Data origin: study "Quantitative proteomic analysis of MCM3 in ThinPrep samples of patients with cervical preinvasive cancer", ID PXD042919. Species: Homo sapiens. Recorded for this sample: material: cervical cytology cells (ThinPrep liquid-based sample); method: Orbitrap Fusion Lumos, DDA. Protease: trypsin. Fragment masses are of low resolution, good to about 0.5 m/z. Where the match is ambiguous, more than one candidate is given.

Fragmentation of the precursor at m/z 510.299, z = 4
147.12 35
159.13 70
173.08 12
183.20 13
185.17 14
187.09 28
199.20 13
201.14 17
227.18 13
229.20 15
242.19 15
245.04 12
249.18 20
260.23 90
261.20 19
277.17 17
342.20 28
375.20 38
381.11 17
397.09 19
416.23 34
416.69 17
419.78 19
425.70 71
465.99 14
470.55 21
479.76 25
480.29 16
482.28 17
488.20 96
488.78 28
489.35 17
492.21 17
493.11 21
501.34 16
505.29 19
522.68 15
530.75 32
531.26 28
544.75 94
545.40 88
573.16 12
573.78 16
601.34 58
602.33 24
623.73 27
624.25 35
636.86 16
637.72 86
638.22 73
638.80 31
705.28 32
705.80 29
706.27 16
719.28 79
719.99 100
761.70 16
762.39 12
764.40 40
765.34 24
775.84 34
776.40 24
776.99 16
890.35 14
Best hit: AFRPLPRHLWYLLDLK [0.99]
Modifications: none
Molecular formula: C100H152N26O20
Monoisotopic mass: 2037.1676 Da
Order not shown by the fragments: A1-H8, L13-D14
Peak assignments: b9^2 544.75; y2 260.23; b10^2 637.72; b11^2 719.28; b10^3 425.70; Imm-W 159.13; y5 601.34; y6 764.40; y3 or b3 375.20; y1 147.12; b12^2 775.84; b8^2 488.78; y6 M+1 765.34; y5 M+1 602.33; y2-H2O 242.19